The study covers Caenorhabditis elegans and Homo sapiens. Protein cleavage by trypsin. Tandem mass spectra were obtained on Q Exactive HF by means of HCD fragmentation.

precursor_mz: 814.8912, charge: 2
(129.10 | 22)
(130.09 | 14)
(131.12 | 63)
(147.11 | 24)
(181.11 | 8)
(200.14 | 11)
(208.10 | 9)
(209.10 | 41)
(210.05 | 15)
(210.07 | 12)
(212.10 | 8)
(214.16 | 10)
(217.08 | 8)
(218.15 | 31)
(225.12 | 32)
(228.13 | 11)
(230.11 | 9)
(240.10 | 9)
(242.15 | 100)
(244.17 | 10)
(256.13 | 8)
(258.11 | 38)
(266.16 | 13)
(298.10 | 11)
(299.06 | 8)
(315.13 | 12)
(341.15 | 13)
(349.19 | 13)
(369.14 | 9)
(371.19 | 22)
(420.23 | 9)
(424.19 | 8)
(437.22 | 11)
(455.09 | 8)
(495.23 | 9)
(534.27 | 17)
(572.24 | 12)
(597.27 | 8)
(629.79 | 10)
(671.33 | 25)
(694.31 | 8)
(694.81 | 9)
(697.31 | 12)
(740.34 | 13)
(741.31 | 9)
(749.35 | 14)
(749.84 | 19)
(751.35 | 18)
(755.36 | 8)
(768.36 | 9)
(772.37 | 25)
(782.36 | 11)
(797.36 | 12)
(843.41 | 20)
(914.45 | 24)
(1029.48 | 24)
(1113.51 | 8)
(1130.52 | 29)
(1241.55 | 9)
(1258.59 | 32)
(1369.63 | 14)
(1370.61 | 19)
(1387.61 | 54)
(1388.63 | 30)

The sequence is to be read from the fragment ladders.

The precursor ion (m/z 814.8912, charge 2+) has a neutral mass of 1627.768 Da.

We read the y series from the C-terminus, starting from water plus a proton (19.018):
y1 147.11: +128.09 = K
y2 218.15: +71.04 = A
y3 349.19: +131.04 = M
y4 420.23: +71.04 = A
y5 534.27: +114.04 = N
y6 671.33: +137.06 = H
y7 772.37: +101.04 = T
y8 843.41: +71.04 = A
y9 914.45: +71.04 = A
y10 1029.48: +115.03 = D
y11 1130.52: +101.04 = T
y(n) 1258.59: +128.07 = perhaps Q, or A + G (order unknown)
y(n) 1387.61: +129.02 = E
Interval from the last y ion to the full peptide (MH+): 241.17 = perhaps K + L/I (order unknown)

b ladder as read from the N-terminus, with a proton (1.007) as the base:
b2 242.15: +241.14 = perhaps L/I + Q (order unknown)
b3 371.19: +129.04 = E

Combined: [241.14 Da]E[128.07 Da]TDAATHNAMAK. These steps give only the mass of each gap.

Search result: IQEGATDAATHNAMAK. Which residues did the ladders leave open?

IQ accounts for the 241.14 gap (calc. 241.143).
GA accounts for the 128.07 gap (calc. 128.059).
The whole peptide comes to 1627.762 Da, against 1627.768 measured.

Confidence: 0.99
Identified fragments:
y1-H2O: 129.10
y1-NH3: 130.09
y1: 147.11
y2-H2O: 200.14
int. GAT-H2O: 212.10
a2: 214.16
int. TD: 217.08
y2: 218.15
b2-NH3: 225.12
int. GAT: 230.11
int. QE-H2O: 240.10
b2: 242.15
int. QE: 258.11
int. QEG: 315.13
y3: 349.19
b3: 371.19
y4: 420.23
int. ATHN: 424.19
y5: 534.27
y13²⁺: 629.79
y6: 671.33
y14²⁺: 694.31
y14²⁺ M+1: 694.81
b7-H2O: 697.31
y15-H2O²⁺: 749.35
y15-NH3²⁺: 749.84
y7-NH3: 755.36
b8-H2O: 768.36
y7: 772.37
y8: 843.41
y9: 914.45
y10: 1029.48
y11-NH3: 1113.51
y11: 1130.52
y13-NH3: 1241.55
y13: 1258.59
y14-H2O: 1369.63
y14-NH3: 1370.61
y14: 1387.61